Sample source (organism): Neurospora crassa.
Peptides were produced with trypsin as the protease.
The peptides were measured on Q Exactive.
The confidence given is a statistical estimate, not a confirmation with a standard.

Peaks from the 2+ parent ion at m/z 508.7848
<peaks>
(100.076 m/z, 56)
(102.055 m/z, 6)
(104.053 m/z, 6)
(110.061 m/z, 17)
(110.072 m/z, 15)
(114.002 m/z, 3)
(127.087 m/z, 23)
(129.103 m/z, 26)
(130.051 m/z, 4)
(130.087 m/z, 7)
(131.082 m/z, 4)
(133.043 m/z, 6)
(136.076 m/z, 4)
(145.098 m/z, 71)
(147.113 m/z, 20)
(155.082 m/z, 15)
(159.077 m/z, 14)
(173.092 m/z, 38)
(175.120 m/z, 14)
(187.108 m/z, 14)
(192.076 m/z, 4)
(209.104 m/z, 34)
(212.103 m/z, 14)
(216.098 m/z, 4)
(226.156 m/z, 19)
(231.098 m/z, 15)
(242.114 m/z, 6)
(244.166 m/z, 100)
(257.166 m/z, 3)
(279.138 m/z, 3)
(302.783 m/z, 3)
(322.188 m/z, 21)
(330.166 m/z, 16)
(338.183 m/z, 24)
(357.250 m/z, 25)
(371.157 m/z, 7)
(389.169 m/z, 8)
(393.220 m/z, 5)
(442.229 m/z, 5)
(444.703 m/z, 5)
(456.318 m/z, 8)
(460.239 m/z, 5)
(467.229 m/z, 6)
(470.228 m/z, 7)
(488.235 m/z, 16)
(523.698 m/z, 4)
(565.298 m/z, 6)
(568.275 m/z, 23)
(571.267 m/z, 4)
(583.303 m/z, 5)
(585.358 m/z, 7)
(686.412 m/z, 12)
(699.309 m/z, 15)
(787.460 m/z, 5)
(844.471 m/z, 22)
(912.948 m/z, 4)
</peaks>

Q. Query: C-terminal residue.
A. K (lysine).

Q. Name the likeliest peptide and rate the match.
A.
1) ATGTTEVLPK | 0.99

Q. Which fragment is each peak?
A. [(147.113, "y1"), (244.166, "y2"), (357.250, "y3"), (456.318, "y4"), (585.358, "y5"), (686.412, "y6"), (787.460, "y7"), (844.471, "y8"), (173.092, "b2"), (129.103, "y1-H2O"), (130.087, "y1-NH3"), (226.156, "y2-H2O"), (155.082, "b2-H2O"), (212.103, "b3-H2O"), (145.098, "a2"), (131.082, "internal-TG-CO"), (159.077, "internal-TG"), (231.098, "internal-TE"), (330.166, "internal-TEV"), (389.169, "internal-GTTE"), (102.055, "E immonium")]

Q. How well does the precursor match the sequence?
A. Error in ppm: +0.1 (calculated m/z 508.7848).

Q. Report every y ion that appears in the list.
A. y1, y2, y3, y4, y5, y6, y7 and y8.

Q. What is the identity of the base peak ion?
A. mz=244.166; ion=y2; description=the last 2 residues (PK), charge 1+

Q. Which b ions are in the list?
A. b2.